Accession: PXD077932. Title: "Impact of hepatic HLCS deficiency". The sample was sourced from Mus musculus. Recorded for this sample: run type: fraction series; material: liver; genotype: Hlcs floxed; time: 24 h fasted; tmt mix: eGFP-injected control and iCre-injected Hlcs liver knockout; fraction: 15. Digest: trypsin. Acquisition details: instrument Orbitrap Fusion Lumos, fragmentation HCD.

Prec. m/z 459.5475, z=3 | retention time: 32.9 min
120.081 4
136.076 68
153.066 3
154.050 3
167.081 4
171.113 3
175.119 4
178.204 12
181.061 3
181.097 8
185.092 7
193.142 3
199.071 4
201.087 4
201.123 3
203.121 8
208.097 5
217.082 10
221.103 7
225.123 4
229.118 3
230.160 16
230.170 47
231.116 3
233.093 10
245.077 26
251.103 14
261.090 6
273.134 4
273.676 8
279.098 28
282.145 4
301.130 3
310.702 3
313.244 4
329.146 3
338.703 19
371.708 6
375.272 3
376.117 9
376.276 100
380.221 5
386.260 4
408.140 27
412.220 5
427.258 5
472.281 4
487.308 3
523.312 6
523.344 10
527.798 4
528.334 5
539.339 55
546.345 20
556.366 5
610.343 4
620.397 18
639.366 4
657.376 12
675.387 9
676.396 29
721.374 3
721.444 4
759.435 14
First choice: YDEMVESM[+15.9949]K[+229.1629] [0.99]
Modifications: oxidation on M8 and a TMT 6/10/11-plex tag on K9; Elemental formula: C55[13C]4H94N11[15N]O21S2; Share of listed intensity explained: 46%; Cleavages seen: 5 of 8; Species: Mus musculus; Observed mass: 1375.621 Da
Marked peaks: imm(Y) (136.076), intact tag (230.170), a2 (251.103), b2-H2O (261.090), b2 (279.098), int(DEM) (376.117), y1 (376.276), b3 (408.140), y2 (523.312), y3-CH4SO (546.345), y3 (610.343), y4-CH4SO (675.387), y4-H2O (721.374)